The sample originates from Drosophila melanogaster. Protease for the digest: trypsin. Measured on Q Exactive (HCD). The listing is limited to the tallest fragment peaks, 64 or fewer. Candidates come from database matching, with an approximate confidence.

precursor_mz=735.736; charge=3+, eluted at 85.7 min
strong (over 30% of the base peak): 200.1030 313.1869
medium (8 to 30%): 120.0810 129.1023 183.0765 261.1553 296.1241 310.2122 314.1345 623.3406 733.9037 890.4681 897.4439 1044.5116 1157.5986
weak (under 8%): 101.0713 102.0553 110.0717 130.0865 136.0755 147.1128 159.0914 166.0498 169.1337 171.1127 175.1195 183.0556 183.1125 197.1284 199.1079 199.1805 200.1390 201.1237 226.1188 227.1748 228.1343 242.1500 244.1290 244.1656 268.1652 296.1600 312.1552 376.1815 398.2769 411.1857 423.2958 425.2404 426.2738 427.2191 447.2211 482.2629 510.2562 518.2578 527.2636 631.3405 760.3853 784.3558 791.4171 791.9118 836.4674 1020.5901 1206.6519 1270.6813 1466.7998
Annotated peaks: y1 147.1128; y2 261.1553; y3 376.1815; y4 447.2211; y5 518.2578; y6 631.3405; y7 760.3853; y8 897.4439; y9 1044.5116; y10 1157.5986; y11 1270.6813; y13 1466.7998; y13++ 733.9037; y14++ 791.4171; y16++ 890.4681; b2 200.1030; b3 313.1869; b4 426.2738; y1-H2O 129.1023; y1-NH3 130.0865; y2-NH3 244.1290; b2-NH3 183.0765; b3-NH3 296.1600; a4 398.2769; internal PV-CO 169.1337; internal PT-CO 171.1127; internal PV 197.1284; internal PT 199.1079; internal LI-CO 199.1805; internal LI 227.1748; internal QL 242.1500; internal PTD-H2O 296.1241; internal PVL 310.2122; internal DPV 312.1552; internal PTD 314.1345; internal PTDP 411.1857; internal PVLI 423.2958; internal DPVL 425.2404; internal IPTD 427.2191; internal PTDPV 510.2562; internal IFHE 527.2636; internal PTDPVL 623.3406; imm(Q) 101.0713; imm(E) 102.0553; imm(H) 110.0717; imm(F) 120.0810; y14++ M+1 791.9118
Candidates:
1) AQLIPTDPVLIFHELAADNK, 99%
Calculated mass: 2204.1841 Da | Intensity explained: 89% | Cleavages seen: 16 of 19 | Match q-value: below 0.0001 | Taxon: Drosophila melanogaster | Observed mass: 2204.186 Da | Order not shown by the fragments: A1-Q2, P5-T6, P8-V9